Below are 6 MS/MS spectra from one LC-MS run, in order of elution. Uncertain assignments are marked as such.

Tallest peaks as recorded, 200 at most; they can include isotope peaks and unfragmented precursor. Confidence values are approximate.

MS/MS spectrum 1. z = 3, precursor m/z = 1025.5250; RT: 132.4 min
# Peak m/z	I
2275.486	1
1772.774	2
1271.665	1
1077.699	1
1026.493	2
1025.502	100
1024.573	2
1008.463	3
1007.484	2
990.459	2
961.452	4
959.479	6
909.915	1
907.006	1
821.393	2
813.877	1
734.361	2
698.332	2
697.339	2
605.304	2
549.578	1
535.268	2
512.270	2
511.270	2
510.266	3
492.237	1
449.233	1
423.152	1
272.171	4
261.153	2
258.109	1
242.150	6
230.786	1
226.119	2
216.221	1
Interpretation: LQVTEESVTGM(ox)KEELIALQPQLEESTR
Confidence: 60%
Other contenders: something else 40%
Identified fragments: [(242.15, "b2"), (492.24, "y4"), (535.27, "y9-H2O^2"), (734.36, "y6"), (959.48, "y8"), (1271.67, "y11")]

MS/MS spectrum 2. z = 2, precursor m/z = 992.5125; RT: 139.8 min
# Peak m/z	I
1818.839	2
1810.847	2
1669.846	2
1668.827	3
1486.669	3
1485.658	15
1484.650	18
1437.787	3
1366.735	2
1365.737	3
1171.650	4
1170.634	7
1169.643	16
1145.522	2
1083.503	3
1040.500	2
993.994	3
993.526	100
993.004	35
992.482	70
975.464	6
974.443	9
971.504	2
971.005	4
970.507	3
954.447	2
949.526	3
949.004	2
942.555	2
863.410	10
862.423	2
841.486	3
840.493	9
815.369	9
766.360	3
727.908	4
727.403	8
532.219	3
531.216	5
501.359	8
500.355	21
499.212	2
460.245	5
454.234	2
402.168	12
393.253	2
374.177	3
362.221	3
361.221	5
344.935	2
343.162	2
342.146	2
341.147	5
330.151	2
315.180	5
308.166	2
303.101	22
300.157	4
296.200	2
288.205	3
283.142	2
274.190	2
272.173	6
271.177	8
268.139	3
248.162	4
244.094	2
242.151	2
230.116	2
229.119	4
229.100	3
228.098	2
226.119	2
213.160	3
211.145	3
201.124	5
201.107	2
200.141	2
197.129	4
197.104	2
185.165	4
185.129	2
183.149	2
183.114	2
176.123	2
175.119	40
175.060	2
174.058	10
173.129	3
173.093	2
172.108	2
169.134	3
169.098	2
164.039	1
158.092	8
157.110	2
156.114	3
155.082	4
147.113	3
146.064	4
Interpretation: (ac)-MEVEAGRPMTPGADLVLR
Confidence: 99%
Organism: Chlamydomonas reinhardtii
Identified fragments: [(146.06, "a1"), (155.08, "PG internal"), (157.11, "y1-H2O"), (158.09, "y1-NH3"), (174.06, "b1"), (175.06, "b1 M+1"), (175.12, "y1"), (176.12, "y1 M+1"), (185.17, "LV-CO internal"), (201.11, "PM-CO internal"), (201.12, "EV-CO internal"), (213.16, "LV internal"), (226.12, "PGA internal"), (229.10, "PM internal"), (229.12, "EV internal"), (244.09, "GAD internal"), (271.18, "y2-NH3"), (288.21, "y2"), (300.16, "VEA internal"), (303.10, "b2"), (341.15, "PGAD internal"), (374.18, "a3"), (402.17, "b3"), (500.36, "y4"), (501.36, "y4 M+1"), (531.22, "b4"), (532.22, "b4 M+1"), (727.40, "y14^2"), (727.91, "y14^2 M+1"), (815.37, "b7"), (840.49, "y8"), (1169.64, "y11"), (1365.74, "y13-NH3"), (1366.74, "y13-NH3 M+1"), (1484.65, "b14"), (1485.66, "b14 M+1"), (1486.67, "b14 M+2")]

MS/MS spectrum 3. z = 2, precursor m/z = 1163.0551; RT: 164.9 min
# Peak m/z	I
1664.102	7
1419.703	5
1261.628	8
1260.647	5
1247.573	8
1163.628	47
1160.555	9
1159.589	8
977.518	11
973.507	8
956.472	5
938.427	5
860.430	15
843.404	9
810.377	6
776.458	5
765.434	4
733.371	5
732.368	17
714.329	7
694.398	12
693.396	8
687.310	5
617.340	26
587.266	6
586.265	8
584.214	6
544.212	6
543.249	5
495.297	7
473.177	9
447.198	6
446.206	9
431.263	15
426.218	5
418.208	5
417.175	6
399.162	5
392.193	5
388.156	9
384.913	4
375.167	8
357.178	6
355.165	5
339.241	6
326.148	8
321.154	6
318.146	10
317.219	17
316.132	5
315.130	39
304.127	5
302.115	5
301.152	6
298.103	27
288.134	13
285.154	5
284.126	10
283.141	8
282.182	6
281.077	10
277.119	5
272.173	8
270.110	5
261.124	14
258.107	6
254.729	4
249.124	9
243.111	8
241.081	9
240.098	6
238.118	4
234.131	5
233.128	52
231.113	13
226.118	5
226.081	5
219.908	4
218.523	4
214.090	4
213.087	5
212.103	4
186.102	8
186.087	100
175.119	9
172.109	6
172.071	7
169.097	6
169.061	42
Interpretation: GQEFPYGGAGTTWLQDWNGIK
Confidence: 99%
Organism: Chlamydomonas reinhardtii
Identified fragments: [(169.06, "b2-NH3"), (186.09, "b2"), (243.11, "GGAG internal"), (285.15, "NGI internal"), (298.10, "b3-NH3"), (315.13, "b3"), (316.13, "b3 M+1"), (317.22, "y3"), (318.15, "PYG internal"), (357.18, "LQD internal"), (375.17, "PYGG internal"), (431.26, "y4"), (446.21, "GTTW internal"), (473.18, "DWNG internal"), (544.21, "QDWN internal"), (617.34, "y5"), (732.37, "y6"), (733.37, "y6 M+1"), (843.40, "y7-NH3"), (860.43, "y7"), (973.51, "y8"), (1159.59, "y9"), (1260.65, "y10")]

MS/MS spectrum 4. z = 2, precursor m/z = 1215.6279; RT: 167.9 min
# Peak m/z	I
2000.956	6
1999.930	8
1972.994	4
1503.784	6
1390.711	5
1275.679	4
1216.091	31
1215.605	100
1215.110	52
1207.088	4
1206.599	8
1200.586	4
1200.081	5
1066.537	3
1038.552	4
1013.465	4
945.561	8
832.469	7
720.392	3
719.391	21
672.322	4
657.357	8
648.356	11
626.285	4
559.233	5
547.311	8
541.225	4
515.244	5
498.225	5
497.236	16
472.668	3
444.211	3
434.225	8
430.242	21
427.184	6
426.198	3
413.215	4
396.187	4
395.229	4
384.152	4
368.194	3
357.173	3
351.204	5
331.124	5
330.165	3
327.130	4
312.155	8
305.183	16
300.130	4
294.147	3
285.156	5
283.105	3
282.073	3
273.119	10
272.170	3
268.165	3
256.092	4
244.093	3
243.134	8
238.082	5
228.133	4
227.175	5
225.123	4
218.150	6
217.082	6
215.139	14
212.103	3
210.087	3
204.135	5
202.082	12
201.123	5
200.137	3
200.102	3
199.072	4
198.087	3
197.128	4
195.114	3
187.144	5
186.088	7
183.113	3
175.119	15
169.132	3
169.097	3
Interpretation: ELSNAQGNILDNSELIATLESAK
Confidence: 99%
Identified fragments: [(186.09, "NA internal"), (199.07, "SE-H2O internal"), (200.10, "AQ internal"), (201.12, "y2-NH3"), (202.08, "SN internal"), (215.14, "a2"), (217.08, "SE internal"), (218.15, "y2"), (225.12, "b2-H2O"), (227.18, "IL internal"), (228.13, "NI internal"), (243.13, "b2"), (273.12, "SNA internal"), (285.16, "GNI internal"), (300.13, "QGN internal"), (305.18, "y3"), (312.16, "b3-H2O"), (330.17, "b3"), (331.12, "NSE internal"), (413.22, "QGNI internal"), (426.20, "b4-H2O"), (427.18, "b4-NH3"), (434.23, "y4"), (444.21, "b4"), (497.24, "b5-H2O"), (498.23, "b5-NH3"), (515.24, "b5"), (547.31, "y5"), (626.29, "b6-NH3"), (648.36, "y6"), (719.39, "y7"), (720.39, "y7 M+1"), (832.47, "y8"), (945.56, "y9"), (1206.60, "precursor-H2O^2"), (1275.68, "y12"), (1390.71, "y13"), (1503.78, "y14")]

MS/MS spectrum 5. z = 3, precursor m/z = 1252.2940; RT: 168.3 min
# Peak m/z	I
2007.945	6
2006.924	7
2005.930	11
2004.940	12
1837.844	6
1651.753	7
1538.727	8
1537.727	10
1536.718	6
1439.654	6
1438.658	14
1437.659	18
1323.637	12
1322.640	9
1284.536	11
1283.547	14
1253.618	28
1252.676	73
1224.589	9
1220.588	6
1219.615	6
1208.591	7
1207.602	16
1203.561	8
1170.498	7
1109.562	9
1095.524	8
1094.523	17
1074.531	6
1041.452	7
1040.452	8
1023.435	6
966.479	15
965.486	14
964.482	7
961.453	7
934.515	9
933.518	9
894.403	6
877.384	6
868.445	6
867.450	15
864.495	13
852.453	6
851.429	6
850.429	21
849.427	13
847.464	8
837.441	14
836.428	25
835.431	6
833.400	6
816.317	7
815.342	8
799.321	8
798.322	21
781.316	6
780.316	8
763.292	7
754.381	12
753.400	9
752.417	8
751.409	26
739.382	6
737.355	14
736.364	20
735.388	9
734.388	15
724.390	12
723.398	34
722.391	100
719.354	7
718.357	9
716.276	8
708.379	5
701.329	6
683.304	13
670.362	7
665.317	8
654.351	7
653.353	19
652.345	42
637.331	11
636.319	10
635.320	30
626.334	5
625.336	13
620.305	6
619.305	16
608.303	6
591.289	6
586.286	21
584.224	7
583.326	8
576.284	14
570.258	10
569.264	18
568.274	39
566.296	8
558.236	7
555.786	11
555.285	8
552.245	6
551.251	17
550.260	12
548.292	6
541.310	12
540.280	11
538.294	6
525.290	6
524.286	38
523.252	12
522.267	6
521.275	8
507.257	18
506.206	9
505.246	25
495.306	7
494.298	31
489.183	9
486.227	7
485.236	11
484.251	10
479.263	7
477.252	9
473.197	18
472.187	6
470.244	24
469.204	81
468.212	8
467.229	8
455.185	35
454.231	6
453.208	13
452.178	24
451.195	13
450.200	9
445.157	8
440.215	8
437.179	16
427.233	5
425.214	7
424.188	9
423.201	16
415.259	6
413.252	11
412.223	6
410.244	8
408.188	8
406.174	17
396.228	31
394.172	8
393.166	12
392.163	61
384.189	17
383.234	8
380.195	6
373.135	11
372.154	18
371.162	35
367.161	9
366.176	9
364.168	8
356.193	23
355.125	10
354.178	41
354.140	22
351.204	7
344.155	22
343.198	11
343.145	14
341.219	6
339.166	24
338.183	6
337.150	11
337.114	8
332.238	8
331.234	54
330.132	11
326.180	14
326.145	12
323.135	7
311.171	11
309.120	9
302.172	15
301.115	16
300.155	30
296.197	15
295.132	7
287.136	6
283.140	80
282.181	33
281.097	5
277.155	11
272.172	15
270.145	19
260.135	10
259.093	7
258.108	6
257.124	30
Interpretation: IEGANTPALNQQVLSLTPANADVDDLEENPMYLAK
Confidence: 99%
Organism: Chlamydomonas reinhardtii
Identified fragments: [(257.12, "ANA internal"), (258.11, "EGA internal"), (270.15, "TPA internal"), (282.18, "PAL internal"), (283.14, "PAN internal"), (287.14, "ANT internal"), (300.16, "b3"), (301.12, "NAD internal"), (302.17, "SLT internal"), (330.13, "DVD internal"), (331.23, "y3"), (332.24, "y3 M+1"), (341.22, "QVL internal"), (343.15, "NPM internal"), (344.16, "GANT internal"), (354.18, "PANA internal"), (355.13, "EEN-H2O internal"), (356.19, "LNQ internal"), (372.15, "EGAN internal"), (373.14, "EEN internal"), (384.19, "ANTP internal"), (392.16, "PMY internal"), (393.17, "PMY internal M+1"), (415.26, "LSLT internal"), (427.23, "ALNQ internal"), (445.16, "DVDD internal"), (467.23, "b5-H2O"), (468.21, "b5-NH3"), (469.20, "PANAD internal"), (472.19, "ENPM internal"), (484.25, "LNQQ internal"), (485.24, "b5"), (494.30, "y4"), (495.31, "y4 M+1"), (505.25, "PMYL internal"), (506.21, "NPMY internal"), (524.29, "PALNQ internal"), (525.29, "PALNQ internal M+1"), (568.27, "b6-H2O"), (569.26, "b6-NH3"), (576.28, "PMYLA internal"), (586.29, "b6"), (608.30, "y5-NH3"), (625.34, "y5"), (626.33, "y5 M+1"), (652.35, "PALNQQ internal"), (653.35, "PALNQQ internal M+1"), (654.35, "PALNQQ internal M+2"), (665.32, "b7-H2O"), (722.39, "y6"), (723.40, "y6 M+1"), (736.36, "b8-H2O"), (737.36, "b8-NH3"), (754.38, "b8"), (836.43, "y7"), (850.43, "b9-NH3"), (851.43, "b9-NH3 M+1"), (867.45, "b9"), (964.48, "b10-NH3"), (965.49, "y8"), (1094.52, "y9"), (1095.52, "y9 M+1"), (1109.56, "b11"), (1207.60, "y10"), (1219.62, "b12-H2O"), (1220.59, "b12-NH3"), (1322.64, "y11"), (1323.64, "y24^2"), (1437.66, "y12"), (1438.66, "y12 M+1"), (1439.65, "y12 M+2"), (1536.72, "y13"), (1537.73, "y13 M+1"), (1538.73, "y13 M+2"), (1651.75, "y14"), (2004.94, "y18"), (2005.93, "y18 M+1"), (2006.92, "y18 M+2")]

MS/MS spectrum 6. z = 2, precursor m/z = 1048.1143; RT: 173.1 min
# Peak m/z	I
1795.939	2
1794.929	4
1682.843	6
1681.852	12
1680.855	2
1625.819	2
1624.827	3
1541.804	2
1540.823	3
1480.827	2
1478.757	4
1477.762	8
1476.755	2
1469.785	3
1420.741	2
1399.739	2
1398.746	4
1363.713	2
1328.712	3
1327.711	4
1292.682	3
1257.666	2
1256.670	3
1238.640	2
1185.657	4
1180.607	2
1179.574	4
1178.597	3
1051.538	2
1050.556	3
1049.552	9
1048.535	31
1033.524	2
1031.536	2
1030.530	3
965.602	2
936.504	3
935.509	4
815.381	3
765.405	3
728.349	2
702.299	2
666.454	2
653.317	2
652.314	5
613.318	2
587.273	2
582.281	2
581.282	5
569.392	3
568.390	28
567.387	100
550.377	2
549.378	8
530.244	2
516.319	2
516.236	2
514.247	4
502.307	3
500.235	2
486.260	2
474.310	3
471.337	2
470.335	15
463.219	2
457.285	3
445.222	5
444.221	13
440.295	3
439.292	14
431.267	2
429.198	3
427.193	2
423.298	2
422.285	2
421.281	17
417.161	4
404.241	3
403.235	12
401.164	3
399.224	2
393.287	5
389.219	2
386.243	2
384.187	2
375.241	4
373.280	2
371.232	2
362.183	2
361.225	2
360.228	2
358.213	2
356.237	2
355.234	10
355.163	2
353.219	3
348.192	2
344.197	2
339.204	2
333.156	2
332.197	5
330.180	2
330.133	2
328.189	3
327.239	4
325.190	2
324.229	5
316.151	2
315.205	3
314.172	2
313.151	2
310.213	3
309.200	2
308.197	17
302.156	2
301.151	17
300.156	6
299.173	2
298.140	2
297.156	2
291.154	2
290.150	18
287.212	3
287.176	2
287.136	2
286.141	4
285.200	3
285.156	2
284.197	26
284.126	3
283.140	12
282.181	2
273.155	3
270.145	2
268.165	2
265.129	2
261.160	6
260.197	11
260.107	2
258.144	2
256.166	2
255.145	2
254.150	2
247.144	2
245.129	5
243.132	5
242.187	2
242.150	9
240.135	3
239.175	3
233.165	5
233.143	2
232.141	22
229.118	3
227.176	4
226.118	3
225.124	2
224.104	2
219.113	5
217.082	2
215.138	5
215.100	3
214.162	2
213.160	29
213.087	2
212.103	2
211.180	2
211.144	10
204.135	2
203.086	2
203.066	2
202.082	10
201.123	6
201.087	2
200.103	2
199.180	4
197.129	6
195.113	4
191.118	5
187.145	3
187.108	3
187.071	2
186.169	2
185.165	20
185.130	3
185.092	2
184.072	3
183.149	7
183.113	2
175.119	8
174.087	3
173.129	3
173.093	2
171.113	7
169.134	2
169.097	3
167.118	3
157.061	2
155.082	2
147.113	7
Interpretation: LVAAFLSDVDVADLVPPILK
Confidence: 90%
Organism: Chlamydomonas reinhardtii
Identified fragments: [(147.11, "y1"), (185.17, "a2"), (186.17, "a2 M+1"), (213.16, "b2"), (214.16, "b2 M+1"), (242.15, "VAA internal"), (242.19, "y2-H2O"), (260.20, "y2"), (284.20, "b3"), (285.20, "b3 M+1"), (286.14, "DVA internal"), (290.15, "AAF internal"), (291.15, "AAF internal M+1"), (298.14, "LSD-H2O internal"), (300.16, "ADL internal"), (308.20, "PPI internal"), (309.20, "PPI internal M+1"), (310.21, "LVP internal"), (314.17, "VDV internal"), (316.15, "LSD internal"), (324.23, "PIL internal"), (327.24, "a4"), (328.19, "DLV internal"), (330.18, "FLS-H2O internal"), (332.20, "AFL internal"), (348.19, "FLS internal"), (355.23, "b4"), (356.24, "b4 M+1"), (373.28, "y3"), (389.22, "VAAF internal"), (399.22, "VADL internal"), (401.16, "DVAD internal"), (403.24, "AAFL internal"), (404.24, "AAFL internal M+1"), (417.16, "SDVD internal"), (421.28, "PPIL internal"), (422.29, "PPIL internal M+1"), (429.20, "DVDV internal"), (463.22, "FLSD internal"), (470.34, "y4"), (471.34, "y4 M+1"), (474.31, "a5"), (502.31, "b5"), (567.39, "y5"), (568.39, "y5 M+1"), (569.39, "y5 M+2"), (666.45, "y6"), (965.60, "y9"), (1480.83, "y14")]

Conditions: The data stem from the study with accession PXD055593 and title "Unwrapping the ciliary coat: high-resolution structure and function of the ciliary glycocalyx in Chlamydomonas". In terms of species, the sample is from Chlamydomonas reinhardtii. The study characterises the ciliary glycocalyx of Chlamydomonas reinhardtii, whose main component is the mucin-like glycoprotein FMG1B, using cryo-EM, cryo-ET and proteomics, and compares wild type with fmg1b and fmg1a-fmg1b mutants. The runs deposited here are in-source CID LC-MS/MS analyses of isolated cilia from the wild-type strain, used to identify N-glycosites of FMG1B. Conditions of this sample: strain: M32; genotype: wild type; material: isolated cilia. Proteins were cut into peptides with trypsin. Acquisition details: instrument Q Exactive HF, fragmentation HCD.